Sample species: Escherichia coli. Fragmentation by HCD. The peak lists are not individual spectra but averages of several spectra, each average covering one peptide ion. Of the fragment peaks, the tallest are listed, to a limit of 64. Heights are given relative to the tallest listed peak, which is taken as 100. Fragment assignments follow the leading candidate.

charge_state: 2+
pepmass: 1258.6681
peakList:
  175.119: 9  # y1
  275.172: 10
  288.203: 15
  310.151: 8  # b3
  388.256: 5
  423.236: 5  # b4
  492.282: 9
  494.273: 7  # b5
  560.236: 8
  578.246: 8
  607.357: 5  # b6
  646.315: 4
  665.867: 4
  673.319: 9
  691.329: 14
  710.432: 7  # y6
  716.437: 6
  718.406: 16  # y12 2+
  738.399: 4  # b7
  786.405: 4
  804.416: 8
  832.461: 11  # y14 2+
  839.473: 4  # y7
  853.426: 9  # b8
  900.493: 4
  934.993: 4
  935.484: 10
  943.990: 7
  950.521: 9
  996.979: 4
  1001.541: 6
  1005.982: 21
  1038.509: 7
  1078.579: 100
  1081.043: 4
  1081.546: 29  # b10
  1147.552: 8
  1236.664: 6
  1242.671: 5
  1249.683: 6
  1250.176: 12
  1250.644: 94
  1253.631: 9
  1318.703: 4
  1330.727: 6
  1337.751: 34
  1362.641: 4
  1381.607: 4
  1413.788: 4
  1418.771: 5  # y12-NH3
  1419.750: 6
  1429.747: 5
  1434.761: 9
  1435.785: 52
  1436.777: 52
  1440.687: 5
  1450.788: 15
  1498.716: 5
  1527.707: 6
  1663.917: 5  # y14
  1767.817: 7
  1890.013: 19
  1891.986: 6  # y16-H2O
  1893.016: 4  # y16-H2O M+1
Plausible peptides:
* TAHIALMDIDPTRLEESHIVVR (prob. 99%)
Chemical formula: C109H182N32O34S | Calculated monoisotopic mass: 2515.3217 Da | Matched intensity: 17% | Cleavages seen: 10 of 21 | From protein: Alpha-galactosidase (melA, P06720) | Organism: Escherichia coli | Order not shown by the fragments: T1-H3, I9-D10, P11-E15, S17-V21